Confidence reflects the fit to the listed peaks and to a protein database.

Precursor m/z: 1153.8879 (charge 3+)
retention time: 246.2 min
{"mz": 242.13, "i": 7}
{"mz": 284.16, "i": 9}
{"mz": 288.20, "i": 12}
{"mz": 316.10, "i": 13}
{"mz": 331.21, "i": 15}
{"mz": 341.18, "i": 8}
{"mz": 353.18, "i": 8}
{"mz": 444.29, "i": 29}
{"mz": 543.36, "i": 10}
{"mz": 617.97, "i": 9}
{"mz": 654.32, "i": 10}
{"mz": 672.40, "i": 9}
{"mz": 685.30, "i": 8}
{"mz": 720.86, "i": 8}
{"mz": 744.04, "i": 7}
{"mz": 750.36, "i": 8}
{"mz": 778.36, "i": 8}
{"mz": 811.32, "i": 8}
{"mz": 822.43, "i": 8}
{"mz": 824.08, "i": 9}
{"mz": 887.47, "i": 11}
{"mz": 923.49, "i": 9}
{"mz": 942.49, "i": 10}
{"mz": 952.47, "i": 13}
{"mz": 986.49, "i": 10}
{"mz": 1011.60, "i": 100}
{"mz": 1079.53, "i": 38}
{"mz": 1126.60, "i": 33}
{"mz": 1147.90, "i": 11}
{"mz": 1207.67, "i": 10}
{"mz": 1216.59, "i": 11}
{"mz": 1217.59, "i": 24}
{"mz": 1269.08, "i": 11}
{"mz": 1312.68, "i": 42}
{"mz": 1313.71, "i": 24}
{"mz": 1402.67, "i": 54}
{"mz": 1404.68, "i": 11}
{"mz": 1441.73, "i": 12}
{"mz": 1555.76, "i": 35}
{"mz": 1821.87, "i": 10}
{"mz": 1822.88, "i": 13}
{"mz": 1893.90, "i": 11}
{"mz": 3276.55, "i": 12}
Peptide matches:
- DDKATEPLPKDC[Carbamidomethyl]PVSSYNEWDPLEEVIVGR with an M+1 precursor (prob. 80%)
- DDKATEPLPKDC[Carbamidomethyl]PVSSYN[Deamidated]EWDPLEEVIVGR (prob. 10%)
The extra dalton could be deamidation or an isotope peak.
Measured neutral mass: 3458.642 Da (M+1 peak)
Ions assigned, assuming the first:
284.16: int PVS
331.21: y_3
341.18: int PKD
444.29: y_4
543.36: y_5
672.40: y_6
1011.60: y_9
1126.60: y_10
1147.90: p-NH3^3
1312.68: y_11
1441.73: y_12
1555.76: y_13

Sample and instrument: This one is from Homo sapiens. Sample details: material: colon mucosa biopsy; clinical group: rheumatoid arthritis, gastrointestinal healthy; method: label-free LC-MS/MS, Q Exactive Plus, positive DDA. How were the ions fragmented? By HCD.